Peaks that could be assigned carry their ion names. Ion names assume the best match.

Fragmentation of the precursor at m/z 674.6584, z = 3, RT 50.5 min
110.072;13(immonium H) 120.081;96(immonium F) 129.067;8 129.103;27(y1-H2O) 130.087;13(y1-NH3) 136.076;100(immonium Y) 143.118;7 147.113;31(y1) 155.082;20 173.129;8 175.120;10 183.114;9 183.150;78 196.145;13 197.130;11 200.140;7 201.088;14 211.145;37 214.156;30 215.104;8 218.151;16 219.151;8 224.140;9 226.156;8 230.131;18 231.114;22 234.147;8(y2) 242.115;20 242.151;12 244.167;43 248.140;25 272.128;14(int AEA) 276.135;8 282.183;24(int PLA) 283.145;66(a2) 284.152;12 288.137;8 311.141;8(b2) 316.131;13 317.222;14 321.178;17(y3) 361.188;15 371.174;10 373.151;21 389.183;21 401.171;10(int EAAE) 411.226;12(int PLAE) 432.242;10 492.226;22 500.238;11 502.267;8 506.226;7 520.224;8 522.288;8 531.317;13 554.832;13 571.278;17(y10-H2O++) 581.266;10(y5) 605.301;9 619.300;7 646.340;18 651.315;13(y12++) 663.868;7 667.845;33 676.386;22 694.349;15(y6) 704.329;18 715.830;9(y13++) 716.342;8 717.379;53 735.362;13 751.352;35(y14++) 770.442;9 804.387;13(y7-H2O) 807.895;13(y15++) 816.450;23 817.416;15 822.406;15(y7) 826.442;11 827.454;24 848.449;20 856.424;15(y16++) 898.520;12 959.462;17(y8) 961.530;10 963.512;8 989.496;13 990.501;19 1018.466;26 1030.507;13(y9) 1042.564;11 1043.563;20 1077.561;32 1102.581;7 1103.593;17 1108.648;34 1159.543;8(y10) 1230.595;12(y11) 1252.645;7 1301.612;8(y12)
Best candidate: YFPLAEAAEAHQLMESSK
Estimated probability: 99%
Modified residues: none
Formula: C90H136N22O29S
Calculated mass: 2020.9564 Da
Matched intensity: 36%
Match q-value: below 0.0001
Observed mass: 2020.953 Da
Order not shown by the fragments: Y1-F2, M14-E15

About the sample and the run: For digestion, trypsin was used. Fragmentation | HCD.